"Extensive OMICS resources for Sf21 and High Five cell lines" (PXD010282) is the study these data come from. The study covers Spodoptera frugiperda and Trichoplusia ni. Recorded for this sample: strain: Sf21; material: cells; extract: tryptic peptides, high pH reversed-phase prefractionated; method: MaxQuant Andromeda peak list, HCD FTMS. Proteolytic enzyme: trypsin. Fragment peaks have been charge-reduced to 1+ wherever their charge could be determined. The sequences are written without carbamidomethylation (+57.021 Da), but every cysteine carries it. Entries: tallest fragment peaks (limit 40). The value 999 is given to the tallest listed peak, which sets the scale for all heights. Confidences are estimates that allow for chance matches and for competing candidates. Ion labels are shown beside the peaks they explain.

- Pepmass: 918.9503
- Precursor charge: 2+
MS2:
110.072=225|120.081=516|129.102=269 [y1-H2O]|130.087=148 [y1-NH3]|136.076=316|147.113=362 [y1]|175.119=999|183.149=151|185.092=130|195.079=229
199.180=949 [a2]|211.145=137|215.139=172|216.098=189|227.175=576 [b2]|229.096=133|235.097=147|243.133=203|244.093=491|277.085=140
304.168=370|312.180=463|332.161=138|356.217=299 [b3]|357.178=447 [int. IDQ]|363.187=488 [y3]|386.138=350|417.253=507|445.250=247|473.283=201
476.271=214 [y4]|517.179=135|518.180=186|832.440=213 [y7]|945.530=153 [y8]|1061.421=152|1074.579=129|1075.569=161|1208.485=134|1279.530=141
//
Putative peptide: LIEMEM(+15.99)EIDQLLSEK
ID confidence: moderate
Other possibilities: LIEM(+15.99)EMEIDQLLSEK (very weak)
The doubt is over which residue is modified.
Protein match: GPN-loop GTPase 2 (SFRICE_000825, A0A2H1V2B9)
Taxon: Spodoptera frugiperda
Observed mass: 1835.886 Da